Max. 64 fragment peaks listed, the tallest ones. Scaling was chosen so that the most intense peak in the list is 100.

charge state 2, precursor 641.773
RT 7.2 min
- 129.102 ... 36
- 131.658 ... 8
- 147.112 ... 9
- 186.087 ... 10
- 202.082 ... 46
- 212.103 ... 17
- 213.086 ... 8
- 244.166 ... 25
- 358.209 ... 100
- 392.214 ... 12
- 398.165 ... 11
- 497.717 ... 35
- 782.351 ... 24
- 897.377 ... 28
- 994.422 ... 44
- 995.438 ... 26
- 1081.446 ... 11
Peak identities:
- 147.112: y1 +K
- 392.214: y4 +TSG
- 782.351: y8
- 897.377: y9 +D
- 994.422: y10 +P
- 497.717: y10 2+
- 1081.446: y11 +S
- 202.082: b2 +SN
- 129.102: y1-H2O
- 213.086: int(PD)
Leading candidate: SNSPDSSTDTSGK, probability 0.99
Formula: C48H79N15O26 | Theoretical neutral mass: 1281.5321 Da | Backbone bonds with an ion: 6 of 12 | Neutral mass: 1281.531 Da | Order taken from the database: S1-N2, S6-D9, T10-G12

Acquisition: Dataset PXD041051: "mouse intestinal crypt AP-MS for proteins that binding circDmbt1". This one is from Mus musculus. The proteins were cleaved with trypsin. Precursors were fragmented using HCD; instrument: Q Exactive.